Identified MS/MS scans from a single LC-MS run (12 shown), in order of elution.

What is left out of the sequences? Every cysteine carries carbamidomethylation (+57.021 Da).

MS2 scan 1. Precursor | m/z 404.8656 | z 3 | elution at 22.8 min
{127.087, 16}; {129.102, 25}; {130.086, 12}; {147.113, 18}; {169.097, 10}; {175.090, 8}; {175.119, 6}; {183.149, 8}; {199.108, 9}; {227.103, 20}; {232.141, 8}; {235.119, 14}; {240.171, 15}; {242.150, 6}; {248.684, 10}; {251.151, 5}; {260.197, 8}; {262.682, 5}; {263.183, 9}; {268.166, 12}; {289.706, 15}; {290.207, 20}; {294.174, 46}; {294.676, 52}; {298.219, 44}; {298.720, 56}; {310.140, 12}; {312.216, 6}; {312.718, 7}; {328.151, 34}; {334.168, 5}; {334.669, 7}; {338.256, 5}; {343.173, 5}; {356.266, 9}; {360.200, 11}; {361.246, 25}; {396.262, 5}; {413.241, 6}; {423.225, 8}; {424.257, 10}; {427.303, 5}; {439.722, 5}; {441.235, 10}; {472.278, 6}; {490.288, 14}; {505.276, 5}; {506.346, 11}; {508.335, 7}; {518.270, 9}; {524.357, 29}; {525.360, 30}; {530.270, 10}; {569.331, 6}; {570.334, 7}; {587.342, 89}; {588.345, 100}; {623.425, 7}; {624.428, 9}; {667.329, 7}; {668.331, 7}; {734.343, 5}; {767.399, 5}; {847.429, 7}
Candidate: MPHLSEGTQGR
Confidence: probable
Other possibilities: none
Molecular formula: C49H81N17O17S
Bonds covered: 6 of 10
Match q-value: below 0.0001
Peak assignments: 175.12 (y1) | 232.14 (y2) | 343.17 (y3-17) | 360.20 (y3) | 518.27 (y5) | 734.34 (y7) | 847.43 (y8)
Likely co-fragmented peptide: KKVPAVPETLK/3 at m/z 403.92, with 147.11 (y1) | 260.20 (y2) | 356.27 (b3) | 361.25 (y3) | 490.29 (y4) | 524.36 (b5) | 587.34 (y5) | 623.43 (b6)

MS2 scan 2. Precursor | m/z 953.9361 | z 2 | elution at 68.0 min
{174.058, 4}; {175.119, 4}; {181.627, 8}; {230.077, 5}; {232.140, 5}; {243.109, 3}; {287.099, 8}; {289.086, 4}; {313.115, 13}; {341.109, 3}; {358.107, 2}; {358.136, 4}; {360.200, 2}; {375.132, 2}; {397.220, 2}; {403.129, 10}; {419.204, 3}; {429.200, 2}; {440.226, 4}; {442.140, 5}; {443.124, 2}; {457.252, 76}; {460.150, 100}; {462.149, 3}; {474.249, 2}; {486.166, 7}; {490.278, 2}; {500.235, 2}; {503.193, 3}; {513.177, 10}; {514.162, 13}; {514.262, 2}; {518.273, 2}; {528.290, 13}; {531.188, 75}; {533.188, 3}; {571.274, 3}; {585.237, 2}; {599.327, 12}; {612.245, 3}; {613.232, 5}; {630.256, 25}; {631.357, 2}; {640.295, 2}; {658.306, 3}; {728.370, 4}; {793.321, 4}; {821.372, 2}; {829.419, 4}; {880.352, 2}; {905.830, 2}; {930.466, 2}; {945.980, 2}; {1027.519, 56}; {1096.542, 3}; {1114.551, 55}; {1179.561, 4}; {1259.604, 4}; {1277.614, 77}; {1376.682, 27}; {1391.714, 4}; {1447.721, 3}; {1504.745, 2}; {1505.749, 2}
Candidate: [Acetyl]-MDNGAVYSPTTEAAPGAGR
Confidence: confident
Other possibilities: none
Molecular formula: C79H123N23O30S
Bonds covered: 17 of 18
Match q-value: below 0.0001
Peak assignments: 174.06 (b1) | 175.12 (y1) | 230.08 (internal DN) | 232.14 (y2) | 243.11 (internal NGA) | 287.10 (internal DNG) | 289.09 (b2) | 358.14 (internal DNGA) | 360.20 (y4) | 375.13 (a3) | 403.13 (b3) | 429.20 (internal PTTE) | 440.23 (y5-17) | 442.14 (b4-18) | 443.12 (b4-17) | 457.25 (y5) | 460.15 (b4) | 500.24 (internal PTTEA) | 503.19 (a5) | 513.18 (b5-18) | 514.16 (b5-17) | 514.26 (y11^2+) | 528.29 (y6) | 531.19 (b5) | 571.27 (internal PTTEAA) | 599.33 (y7) | 612.25 (b6-18) | 613.23 (b6-17) | 630.26 (b6) | 728.37 (y8) | 793.32 (b7) | 829.42 (y9) | 880.35 (b8) | 930.47 (y10) | 1027.52 (y11) | 1096.54 (y12-18) | 1114.55 (y12) | 1259.60 (y13-18) | 1277.61 (y13) | 1376.68 (y14) | 1447.72 (y15) | 1504.75 (y16) | 1505.75 (y16 13C)

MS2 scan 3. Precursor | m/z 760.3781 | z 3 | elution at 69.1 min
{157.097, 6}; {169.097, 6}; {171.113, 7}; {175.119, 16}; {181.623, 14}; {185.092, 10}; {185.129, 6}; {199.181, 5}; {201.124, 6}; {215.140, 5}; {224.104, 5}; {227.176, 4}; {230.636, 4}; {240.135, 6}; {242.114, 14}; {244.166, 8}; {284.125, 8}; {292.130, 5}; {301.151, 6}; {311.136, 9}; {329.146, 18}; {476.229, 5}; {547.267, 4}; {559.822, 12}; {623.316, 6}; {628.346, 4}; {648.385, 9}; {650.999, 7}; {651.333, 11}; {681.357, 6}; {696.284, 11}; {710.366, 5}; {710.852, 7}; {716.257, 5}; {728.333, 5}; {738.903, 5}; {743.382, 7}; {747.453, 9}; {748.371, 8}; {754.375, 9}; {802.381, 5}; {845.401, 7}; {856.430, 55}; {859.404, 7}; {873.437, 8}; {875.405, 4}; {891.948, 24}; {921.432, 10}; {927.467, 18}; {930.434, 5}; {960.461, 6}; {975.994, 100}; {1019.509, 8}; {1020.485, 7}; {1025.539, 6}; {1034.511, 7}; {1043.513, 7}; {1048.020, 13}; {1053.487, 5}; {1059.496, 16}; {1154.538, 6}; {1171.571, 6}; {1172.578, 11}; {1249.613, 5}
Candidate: SPGSPAAPELPIETELDDRER
Confidence: probable
Other possibilities: none
Molecular formula: C96H155N27O37
Bonds covered: 9 of 20
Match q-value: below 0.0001
Peak assignments: 157.10 (a2) | 169.10 (internal PA) | 175.12 (y1) | 185.09 (b2) | 224.10 (b3-18) | 230.64 (y3^2+) | 240.14 (internal PAA) | 242.11 (b3) | 301.15 (a4) | 311.14 (b4-18) | 329.15 (b4) | 743.38 (y12^2+) | 754.38 (precursor-18^3+) | 856.43 (y14^2+) | 891.95 (y15^2+) | 927.47 (y16^2+) | 975.99 (y17^2+) | 1019.51 (y18^2+) | 1048.02 (y19^2+)

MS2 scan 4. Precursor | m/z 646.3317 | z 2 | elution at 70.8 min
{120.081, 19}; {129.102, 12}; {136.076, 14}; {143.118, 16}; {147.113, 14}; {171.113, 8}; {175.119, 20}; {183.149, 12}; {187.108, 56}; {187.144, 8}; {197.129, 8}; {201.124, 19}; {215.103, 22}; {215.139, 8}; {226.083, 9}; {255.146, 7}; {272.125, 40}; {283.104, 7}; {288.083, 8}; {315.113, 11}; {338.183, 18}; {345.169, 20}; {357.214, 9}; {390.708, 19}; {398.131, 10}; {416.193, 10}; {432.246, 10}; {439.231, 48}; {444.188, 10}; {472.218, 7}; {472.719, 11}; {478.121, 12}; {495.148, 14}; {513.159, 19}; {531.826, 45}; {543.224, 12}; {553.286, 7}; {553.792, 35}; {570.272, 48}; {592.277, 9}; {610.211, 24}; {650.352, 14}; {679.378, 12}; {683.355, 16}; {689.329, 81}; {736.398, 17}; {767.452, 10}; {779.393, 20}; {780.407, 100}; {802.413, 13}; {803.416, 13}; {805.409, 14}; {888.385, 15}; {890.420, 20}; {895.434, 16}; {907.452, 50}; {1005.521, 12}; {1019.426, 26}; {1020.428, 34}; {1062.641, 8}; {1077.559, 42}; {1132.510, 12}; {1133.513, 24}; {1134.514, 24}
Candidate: DVGIQEFNLEK
Confidence: confident
Other possibilities: none
Molecular formula: C57H90N14O20
Bonds covered: 6 of 10
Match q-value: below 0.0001
Peak assignments: 120.08 (immonium F) | 129.10 (y1-18) | 147.11 (y1) | 187.11 (a2) | 215.10 (b2) | 272.13 (b3) | 650.35 (y5) | 779.39 (y6) | 890.42 (y7-17) | 907.45 (y7) | 1077.56 (y9)

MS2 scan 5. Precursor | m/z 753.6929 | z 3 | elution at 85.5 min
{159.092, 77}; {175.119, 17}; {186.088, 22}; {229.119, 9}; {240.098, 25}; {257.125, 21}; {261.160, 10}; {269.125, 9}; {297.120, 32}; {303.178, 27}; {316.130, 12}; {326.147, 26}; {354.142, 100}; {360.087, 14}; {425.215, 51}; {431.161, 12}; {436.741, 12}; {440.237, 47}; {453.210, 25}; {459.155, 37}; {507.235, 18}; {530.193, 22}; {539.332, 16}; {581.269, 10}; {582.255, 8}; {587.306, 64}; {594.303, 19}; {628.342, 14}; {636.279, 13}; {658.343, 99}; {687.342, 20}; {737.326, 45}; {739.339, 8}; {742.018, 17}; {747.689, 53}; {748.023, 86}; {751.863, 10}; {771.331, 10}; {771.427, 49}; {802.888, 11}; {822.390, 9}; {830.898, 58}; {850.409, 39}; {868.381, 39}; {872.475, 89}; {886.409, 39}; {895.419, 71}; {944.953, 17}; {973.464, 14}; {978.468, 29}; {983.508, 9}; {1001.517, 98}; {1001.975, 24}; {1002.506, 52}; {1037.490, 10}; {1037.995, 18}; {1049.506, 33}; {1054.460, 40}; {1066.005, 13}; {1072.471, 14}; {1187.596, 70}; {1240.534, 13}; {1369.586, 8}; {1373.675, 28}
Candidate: QGAGGVEGTEWWETLAFHQR
Confidence: confident
Other possibilities: none
Molecular formula: C101H143N29O31
Bonds covered: 18 of 19
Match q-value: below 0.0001
Peak assignments: 159.09 (immonium W) | 175.12 (y1) | 186.09 (b2) | 229.12 (internal VE) | 240.10 (b3-17) | 257.13 (b3) | 297.12 (b4-17) | 303.18 (y2) | 316.13 (internal EW) | 354.14 (b5-17) | 436.74 (y7^2+) | 440.24 (y3) | 453.21 (b6-17) | 581.27 (b7-18) | 582.26 (b7-17) | 587.31 (y4) | 594.30 (y9^2+) | 658.34 (y5) | 687.34 (y10^2+) | 739.34 (b9-18) | 747.69 (precursor-18^3+) | 748.02 (precursor-17^3+) | 751.86 (y11^2+) | 771.43 (y6) | 822.39 (y13-17^2+) | 830.90 (y13^2+) | 868.38 (b10-18) | 872.48 (y7) | 886.41 (y14-18^2+) | 895.42 (y14^2+) | 944.95 (y15^2+) | 973.46 (y16^2+) | 983.51 (y8-18) | 1001.52 (y8) | 1001.98 (y17^2+) | 1037.49 (y18^2+) | 1038.00 (y18^2+ 13C) | 1054.46 (b11-18) | 1066.01 (y19^2+) | 1072.47 (b11) | 1187.60 (y9) | 1240.53 (b12-18) | 1369.59 (b13-18) | 1373.68 (y10)

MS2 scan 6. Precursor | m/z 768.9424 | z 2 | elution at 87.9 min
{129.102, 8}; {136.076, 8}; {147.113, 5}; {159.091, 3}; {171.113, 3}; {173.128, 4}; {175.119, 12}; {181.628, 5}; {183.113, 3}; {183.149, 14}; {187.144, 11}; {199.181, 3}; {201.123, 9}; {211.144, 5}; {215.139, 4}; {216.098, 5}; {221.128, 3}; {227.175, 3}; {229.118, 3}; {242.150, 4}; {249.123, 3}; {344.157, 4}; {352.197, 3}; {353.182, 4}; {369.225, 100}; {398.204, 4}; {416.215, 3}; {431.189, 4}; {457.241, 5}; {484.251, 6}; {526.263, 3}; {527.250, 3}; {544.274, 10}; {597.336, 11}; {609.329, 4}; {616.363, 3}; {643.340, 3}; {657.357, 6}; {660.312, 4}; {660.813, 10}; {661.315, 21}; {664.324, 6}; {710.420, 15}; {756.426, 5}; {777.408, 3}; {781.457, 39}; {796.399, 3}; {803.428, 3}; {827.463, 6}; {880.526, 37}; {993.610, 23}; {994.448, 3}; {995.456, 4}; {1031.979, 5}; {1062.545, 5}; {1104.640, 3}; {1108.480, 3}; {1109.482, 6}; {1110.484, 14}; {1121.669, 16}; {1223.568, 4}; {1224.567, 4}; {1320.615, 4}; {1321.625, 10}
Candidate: LSSQQLVAILDPPR
Confidence: confident
Other possibilities: none
Molecular formula: C68H117N19O21
Bonds covered: 10 of 13
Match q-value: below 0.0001
Peak assignments: 171.11 (internal VA) | 173.13 (a2) | 175.12 (y1) | 183.11 (b2-18) | 199.18 (internal IL-28) | 201.12 (b2) | 216.10 (internal SQ) | 227.18 (internal IL) | 229.12 (internal LD) | 242.15 (internal QL) | 344.16 (internal SQQ) | 352.20 (y3-17) | 369.23 (y3) | 398.20 (b4-18) | 416.22 (b4) | 431.19 (internal SSQQ) | 457.24 (internal SQQL) | 484.25 (y4) | 526.26 (b5-18) | 527.25 (b5-17) | 544.27 (b5) | 597.34 (y5) | 616.36 (y11-18^2+) | 657.36 (b6) | 710.42 (y6) | 756.43 (b7) | 781.46 (y7) | 827.46 (b8) | 880.53 (y8) | 993.61 (y9) | 1104.64 (y10-17) | 1121.67 (y10)

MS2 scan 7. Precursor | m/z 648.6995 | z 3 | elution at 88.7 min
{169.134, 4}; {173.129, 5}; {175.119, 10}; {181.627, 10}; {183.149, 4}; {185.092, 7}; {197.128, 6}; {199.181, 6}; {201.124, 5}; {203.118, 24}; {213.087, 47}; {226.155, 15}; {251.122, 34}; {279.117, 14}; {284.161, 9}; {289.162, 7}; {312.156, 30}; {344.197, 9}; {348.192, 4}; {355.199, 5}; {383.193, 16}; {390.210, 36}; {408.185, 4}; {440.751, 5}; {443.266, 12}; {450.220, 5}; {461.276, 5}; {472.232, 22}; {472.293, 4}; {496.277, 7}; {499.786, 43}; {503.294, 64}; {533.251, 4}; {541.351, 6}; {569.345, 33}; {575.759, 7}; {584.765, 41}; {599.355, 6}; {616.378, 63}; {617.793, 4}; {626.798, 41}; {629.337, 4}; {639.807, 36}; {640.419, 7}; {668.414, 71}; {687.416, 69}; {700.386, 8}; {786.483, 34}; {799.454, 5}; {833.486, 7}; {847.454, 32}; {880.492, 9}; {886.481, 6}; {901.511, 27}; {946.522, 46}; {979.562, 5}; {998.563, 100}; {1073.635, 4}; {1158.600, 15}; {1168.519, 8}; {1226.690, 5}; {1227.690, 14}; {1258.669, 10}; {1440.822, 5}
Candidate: FMPKPVFVPDVALITNR
Confidence: confident
Other possibilities: none
Molecular formula: C92H146N22O22S
Bonds covered: 13 of 16
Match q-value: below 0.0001
Peak assignments: 169.13 (internal PV-28) | 175.12 (y1) | 185.09 (internal PD-28) | 197.13 (internal PV) | 213.09 (internal PD) | 226.16 (internal PK) | 251.12 (a2) | 279.12 (b2) | 289.16 (y2) | 312.16 (internal VPD) | 344.20 (internal PVF) | 383.19 (internal PDVA) | 390.21 (y3) | 443.27 (internal PVFV) | 472.29 (internal KPVF) | 496.28 (internal PDVAL) | 499.79 (y9^2+) | 503.29 (y4) | 569.35 (internal PKPVF) | 599.36 (y5-17) | 616.38 (y5) | 629.34 (b11^2+) | 668.41 (internal PKPVFV) | 687.42 (y6) | 700.39 (b6) | 786.48 (y7) | 833.49 (y15^2+) | 847.45 (b7) | 901.51 (y8) | 946.52 (b8) | 998.56 (y9) | 1158.60 (b10) | 1226.69 (y11-18) | 1440.82 (y13)

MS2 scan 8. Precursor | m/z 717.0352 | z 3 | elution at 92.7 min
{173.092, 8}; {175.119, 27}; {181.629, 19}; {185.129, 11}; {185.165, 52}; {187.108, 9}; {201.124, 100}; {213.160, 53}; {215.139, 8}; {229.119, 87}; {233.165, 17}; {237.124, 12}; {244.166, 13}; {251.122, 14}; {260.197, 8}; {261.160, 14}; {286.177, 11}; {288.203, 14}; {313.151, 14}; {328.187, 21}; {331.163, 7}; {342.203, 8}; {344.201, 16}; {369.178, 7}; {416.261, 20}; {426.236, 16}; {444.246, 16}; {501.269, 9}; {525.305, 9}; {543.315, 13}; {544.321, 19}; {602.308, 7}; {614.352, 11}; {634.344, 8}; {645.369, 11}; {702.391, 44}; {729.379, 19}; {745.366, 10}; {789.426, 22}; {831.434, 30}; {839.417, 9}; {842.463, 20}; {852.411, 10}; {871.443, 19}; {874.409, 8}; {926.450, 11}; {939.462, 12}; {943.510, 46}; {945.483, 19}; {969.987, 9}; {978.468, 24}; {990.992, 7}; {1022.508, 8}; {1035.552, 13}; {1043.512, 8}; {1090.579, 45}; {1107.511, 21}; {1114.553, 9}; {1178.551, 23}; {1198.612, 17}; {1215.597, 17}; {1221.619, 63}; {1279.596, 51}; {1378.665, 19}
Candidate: DLVSATALVTAEM[Oxidation]EGTQQLR
Confidence: confident
Other possibilities: none
Molecular formula: C89H153N25O34S
Bonds covered: 14 of 19
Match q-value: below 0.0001
Peak assignments: 175.12 (y1) | 201.12 (a2) | 229.12 (b2) | 286.18 (internal TAL) | 288.20 (y2) | 328.19 (b3) | 331.16 (internal SATA) | 416.26 (y3) | 544.32 (y4) | 645.37 (y5) | 702.39 (y6) | 831.43 (y7) | 978.47 (y8) | 1043.51 (y9-64) | 1107.51 (y9) | 1114.55 (y10-64) | 1178.55 (y10) | 1215.60 (y11-64) | 1279.60 (y11) | 1378.67 (y12)
Likely co-fragmented peptide: IVMFTIDIGEAPK/2 at m/z 717.39, with 213.16 (b2) | 244.17 (y2) | 344.20 (b3) | 444.25 (y4) | 501.27 (y5) | 614.35 (y6) | 729.38 (y7) | 842.46 (y8) | 943.51 (y9) | 1090.58 (y10) | 1221.62 (y11)

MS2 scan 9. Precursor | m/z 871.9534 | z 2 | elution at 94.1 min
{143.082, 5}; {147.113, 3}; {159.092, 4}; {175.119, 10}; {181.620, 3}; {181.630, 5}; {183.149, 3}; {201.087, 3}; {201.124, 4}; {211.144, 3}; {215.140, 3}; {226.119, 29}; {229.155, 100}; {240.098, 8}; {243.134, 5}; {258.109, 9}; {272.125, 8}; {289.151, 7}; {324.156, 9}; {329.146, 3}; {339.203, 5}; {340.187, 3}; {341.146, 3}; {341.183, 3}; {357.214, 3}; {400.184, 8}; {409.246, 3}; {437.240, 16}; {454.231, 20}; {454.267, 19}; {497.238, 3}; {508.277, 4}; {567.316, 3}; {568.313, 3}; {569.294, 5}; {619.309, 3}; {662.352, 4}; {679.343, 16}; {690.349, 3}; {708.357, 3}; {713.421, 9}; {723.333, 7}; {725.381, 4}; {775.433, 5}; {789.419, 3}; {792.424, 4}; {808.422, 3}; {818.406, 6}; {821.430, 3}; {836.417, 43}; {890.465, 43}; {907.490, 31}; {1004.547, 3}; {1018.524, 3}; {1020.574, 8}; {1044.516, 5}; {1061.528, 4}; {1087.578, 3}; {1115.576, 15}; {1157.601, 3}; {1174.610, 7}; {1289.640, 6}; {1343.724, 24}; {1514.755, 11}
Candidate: AAEQPPELPQLDPQPL
Confidence: confident
Other possibilities: none
Molecular formula: C78H123N19O26
Bonds covered: 11 of 15
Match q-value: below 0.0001
Peak assignments: 143.08 (b2) | 201.09 (internal AE) | 211.14 (y2-18) | 215.14 (internal EL-28) | 226.12 (internal QP) | 229.16 (y2) | 240.10 (internal EQ-18) | 243.13 (internal EL) | 258.11 (internal EQ) | 272.13 (b3) | 324.16 (internal PPE) | 329.15 (internal AEQ) | 339.20 (y3-18) | 340.19 (y3-17) | 341.15 (internal DPQ) | 357.21 (y3) | 400.18 (b4) | 437.24 (y4-17) | 454.23 (internal PQLD) | 454.27 (y4) | 497.24 (b5) | 569.29 (y5) | 662.35 (internal PPELPQ) | 679.34 (internal PQLDPQ) | 723.33 (b7) | 792.42 (y7-18) | 808.42 (a8) | 818.41 (b8-18) | 836.42 (b8) | 890.47 (y8-17) | 907.49 (y8) | 1020.57 (y9) | 1061.53 (b10) | 1174.61 (b11) | 1289.64 (b12) | 1343.72 (y12) | 1514.76 (b14)

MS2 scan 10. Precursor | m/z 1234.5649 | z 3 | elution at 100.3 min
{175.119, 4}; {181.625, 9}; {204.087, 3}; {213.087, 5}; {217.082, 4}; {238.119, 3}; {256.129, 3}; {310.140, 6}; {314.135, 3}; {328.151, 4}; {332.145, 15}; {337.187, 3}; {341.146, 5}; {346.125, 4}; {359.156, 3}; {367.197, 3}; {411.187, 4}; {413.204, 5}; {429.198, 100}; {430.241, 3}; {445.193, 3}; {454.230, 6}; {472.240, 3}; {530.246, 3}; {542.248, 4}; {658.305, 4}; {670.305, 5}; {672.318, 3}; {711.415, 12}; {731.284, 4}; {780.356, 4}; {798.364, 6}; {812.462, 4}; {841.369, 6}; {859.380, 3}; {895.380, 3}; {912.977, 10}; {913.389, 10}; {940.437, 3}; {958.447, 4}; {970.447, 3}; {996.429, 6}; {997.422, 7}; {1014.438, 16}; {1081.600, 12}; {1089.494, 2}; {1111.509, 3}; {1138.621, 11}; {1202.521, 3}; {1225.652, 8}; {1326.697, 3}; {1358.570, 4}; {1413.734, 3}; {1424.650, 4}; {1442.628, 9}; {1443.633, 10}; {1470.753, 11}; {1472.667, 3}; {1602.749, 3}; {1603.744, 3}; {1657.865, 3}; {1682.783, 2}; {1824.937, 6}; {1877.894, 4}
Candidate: EGTAISDNAVEDSSIISEEVNVPSVEEQQDTPPDT
Confidence: probable
Other possibilities: none
Molecular formula: C152H241N39O68
Bonds covered: 10 of 34
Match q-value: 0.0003
Peak assignments: 213.09 (internal PD) | 217.08 (y2-18) | 310.14 (internal PPD) | 314.14 (y3-18) | 332.15 (y3) | 341.15 (b4-18) | 346.13 (internal SEE) | 359.16 (b4) | 411.19 (y4-18) | 413.20 (internal PSVE) | 429.20 (y4) | 445.19 (internal SEEV) | 454.23 (b5-18) | 472.24 (b5) | 530.25 (y5) | 542.25 (internal PSVEE) | 670.31 (internal PSVEEQ) | 841.37 (b9-18) | 859.38 (b9) | 940.44 (b10-18) | 958.45 (b10) | 1202.52 (b12) | 1358.57 (b14-18) | 1442.63 (y13) | 1443.63 (y13 13C) | 1602.75 (b16) | 1603.74 (b16 13C)

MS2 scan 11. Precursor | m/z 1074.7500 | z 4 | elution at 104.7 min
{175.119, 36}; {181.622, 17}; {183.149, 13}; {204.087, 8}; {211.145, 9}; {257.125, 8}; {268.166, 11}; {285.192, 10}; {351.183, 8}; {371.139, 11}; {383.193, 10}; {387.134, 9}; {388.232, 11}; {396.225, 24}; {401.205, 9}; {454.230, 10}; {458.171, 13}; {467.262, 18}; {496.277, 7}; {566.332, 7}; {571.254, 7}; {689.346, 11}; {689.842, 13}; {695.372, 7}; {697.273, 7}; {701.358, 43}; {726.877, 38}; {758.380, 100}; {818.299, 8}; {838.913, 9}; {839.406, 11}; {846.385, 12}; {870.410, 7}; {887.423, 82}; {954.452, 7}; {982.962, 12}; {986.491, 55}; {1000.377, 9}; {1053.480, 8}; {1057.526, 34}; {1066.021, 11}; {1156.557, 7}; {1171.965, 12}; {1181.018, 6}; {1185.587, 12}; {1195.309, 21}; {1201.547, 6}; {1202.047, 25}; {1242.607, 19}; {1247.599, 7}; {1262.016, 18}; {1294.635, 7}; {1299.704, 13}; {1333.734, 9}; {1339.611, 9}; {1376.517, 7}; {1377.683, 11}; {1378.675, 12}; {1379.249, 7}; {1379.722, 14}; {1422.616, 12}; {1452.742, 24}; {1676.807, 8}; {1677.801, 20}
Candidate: EMQENDASM[Oxidation]QNVVFDYLHATAFQGTPLGQAVEGPSENVR
Confidence: probable
Other possibilities: EM[Oxidation]QENDASMQNVVFDYLHATAFQGTPLGQAVEGPSENVR (unlikely)
Same sequence; the site is what is uncertain.
Molecular formula: C183H279N51O65S2
Bonds covered: 11 of 38
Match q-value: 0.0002
Peak assignments under the best match: 175.12 (y1) | 183.15 (internal PL-28) | 211.15 (internal PL) | 257.13 (internal GQA) | 268.17 (internal PLG) | 351.18 (y6^2+) | 371.14 (b3-18) | 383.19 (internal VEGP) | 388.23 (y3) | 396.23 (internal PLGQ) | 467.26 (internal PLGQA) | 566.33 (internal PLGQAV) | 701.36 (y6) | 726.88 (y14^2+) | 758.38 (y7) | 818.30 (b7) | 887.42 (y8) | 986.49 (y9) | 1057.53 (y10) | 1185.59 (y11) | 1242.61 (y12) | 1376.52 (b12-17) | 1422.62 (b25^2+) | 1452.74 (y14)

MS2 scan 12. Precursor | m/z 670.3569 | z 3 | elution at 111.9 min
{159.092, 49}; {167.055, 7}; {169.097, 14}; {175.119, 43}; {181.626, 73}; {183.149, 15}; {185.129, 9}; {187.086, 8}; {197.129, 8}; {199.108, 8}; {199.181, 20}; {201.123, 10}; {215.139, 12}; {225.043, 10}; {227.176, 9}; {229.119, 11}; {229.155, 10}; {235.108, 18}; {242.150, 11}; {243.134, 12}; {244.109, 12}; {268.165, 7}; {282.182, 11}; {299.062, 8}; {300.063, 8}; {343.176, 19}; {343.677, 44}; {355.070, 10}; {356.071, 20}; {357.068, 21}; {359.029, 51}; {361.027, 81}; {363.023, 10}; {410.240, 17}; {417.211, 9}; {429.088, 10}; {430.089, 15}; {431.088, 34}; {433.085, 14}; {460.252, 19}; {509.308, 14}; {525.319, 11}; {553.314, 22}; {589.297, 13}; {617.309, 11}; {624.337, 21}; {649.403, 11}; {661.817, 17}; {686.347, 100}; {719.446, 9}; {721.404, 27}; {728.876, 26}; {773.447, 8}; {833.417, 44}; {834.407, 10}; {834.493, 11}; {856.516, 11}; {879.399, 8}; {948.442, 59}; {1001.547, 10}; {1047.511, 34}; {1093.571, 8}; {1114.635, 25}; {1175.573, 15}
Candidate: VGWPLPAIQVDFPEGIDR
Confidence: confident
Other possibilities: none
Molecular formula: C94H141N23O26
Bonds covered: 11 of 17
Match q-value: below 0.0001
Peak assignments: 159.09 (immonium W) | 169.10 (internal PA) | 175.12 (y1) | 185.13 (internal AI) | 201.12 (internal ID-28) | 229.12 (internal ID) | 242.15 (internal IQ) | 244.11 (internal GW) | 282.18 (internal LPA) | 343.18 (b3) | 343.68 (y6^2+) | 410.24 (internal PAIQ) | 417.21 (y7^2+) | 460.25 (y4) | 509.31 (internal PAIQV) | 525.32 (a5) | 553.31 (b5) | 589.30 (y5) | 624.34 (internal PAIQVD) | 686.35 (y6) | 721.40 (b7) | 728.88 (y13^2+) | 833.42 (y7) | 834.49 (b8) | 948.44 (y8) | 1047.51 (y9) | 1175.57 (y10)

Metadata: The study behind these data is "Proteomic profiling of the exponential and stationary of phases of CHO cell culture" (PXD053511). In terms of species, the sample is from Cricetulus griseus. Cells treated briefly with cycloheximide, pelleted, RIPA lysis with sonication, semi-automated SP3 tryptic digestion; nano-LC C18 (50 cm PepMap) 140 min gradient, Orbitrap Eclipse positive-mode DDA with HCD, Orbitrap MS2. The sample: strain: CHO-K1GS (non-antibody producing); material: cell pellet; medium: CD FortiCHO with 4 mM L-glutamine; treatment: cycloheximide before harvest; dose: 100 µg/ml for 5 min; time: 96 h (exponential phase). Digestion of the proteins employed trypsin. Recorded with HCD fragmentation (instrument: Orbitrap Eclipse).